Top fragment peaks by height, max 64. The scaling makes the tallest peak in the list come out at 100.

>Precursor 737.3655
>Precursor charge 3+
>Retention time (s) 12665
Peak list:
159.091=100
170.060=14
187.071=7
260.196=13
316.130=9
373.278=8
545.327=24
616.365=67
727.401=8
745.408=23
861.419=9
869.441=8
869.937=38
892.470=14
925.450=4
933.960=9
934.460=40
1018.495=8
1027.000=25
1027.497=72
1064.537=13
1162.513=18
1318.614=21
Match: GVWEFRLEEGDFQ(deam)AGDLIK - 0.99
Monoisotopic mass: 2209.0691 Da | Precursor error: +2.5 ppm | Cleavages seen: 10 of 18 | Stretches of unproven order: G1-V2, F5-E9, G10-D11, G15-D16, I18-K19
Fragment ions: immonium W at 159.09, internal EG at 187.07, y2 at 260.20, internal WE at 316.13, y3 at 373.28, y5 at 545.33, y6 at 616.37, y7-H2O at 727.40, y7 at 745.41, y15-NH3++ at 861.42, y15++ at 869.94, y8 at 892.47, y16-H2O++ at 925.45, y16++ at 934.46, y17-H2O++ at 1018.50, y17++ at 1027.50, y10 at 1064.54, b11 at 1318.61

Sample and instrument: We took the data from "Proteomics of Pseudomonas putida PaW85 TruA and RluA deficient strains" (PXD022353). The biological source of the sample is Pseudomonas putida KT2440. Recorded for this sample: strain: PaW85 (KT2440 isogenic); material: whole cells; genotype: rluA deletion; medium: M9 glucose + casamino acids; time: mid-log phase. Cleaved with trypsin. Run on LTQ Orbitrap XL.